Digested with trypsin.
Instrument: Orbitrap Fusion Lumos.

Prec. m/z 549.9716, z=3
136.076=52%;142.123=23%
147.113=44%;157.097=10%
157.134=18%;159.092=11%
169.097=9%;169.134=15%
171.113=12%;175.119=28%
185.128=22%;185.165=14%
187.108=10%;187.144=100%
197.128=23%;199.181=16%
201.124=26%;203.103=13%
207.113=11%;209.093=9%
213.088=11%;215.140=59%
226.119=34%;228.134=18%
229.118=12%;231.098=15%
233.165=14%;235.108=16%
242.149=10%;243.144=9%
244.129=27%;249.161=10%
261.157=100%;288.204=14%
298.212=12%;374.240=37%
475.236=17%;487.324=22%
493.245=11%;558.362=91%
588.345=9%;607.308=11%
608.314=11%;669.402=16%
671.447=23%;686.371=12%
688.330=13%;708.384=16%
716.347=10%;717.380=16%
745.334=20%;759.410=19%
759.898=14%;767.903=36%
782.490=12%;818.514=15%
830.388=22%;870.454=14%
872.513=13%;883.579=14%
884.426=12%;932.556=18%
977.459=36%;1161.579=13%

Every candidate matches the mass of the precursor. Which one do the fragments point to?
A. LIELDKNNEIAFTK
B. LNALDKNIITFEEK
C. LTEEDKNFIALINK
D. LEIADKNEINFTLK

C, namely LTEEDKNFIALINK. The b and y ion matches total 3 for A, 4 for B, 16 for C and 2 for D.

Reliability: 99%
Peaks accounted for: {"147.11": "y1", "157.13": "int. IA-CO", "185.13": "int. IA", "187.14": "a2", "197.13": "b2-H2O", "203.10": "int. TE-CO", "213.09": "int. TE-H2O", "215.14": "b2", "228.13": "int. IN", "231.10": "int. TE", "243.14": "y2-H2O", "244.13": "y2-NH3", "261.16": "y2", "298.21": "int. IAL", "374.24": "y3", "487.32": "y4", "558.36": "y5", "588.35": "y10++", "671.45": "y6", "708.38": "y12-H2O++", "716.35": "b6", "717.38": "y12++", "767.90": "y13++", "818.51": "y7", "830.39": "b7", "932.56": "y8", "977.46": "b8", "1161.58": "b10"}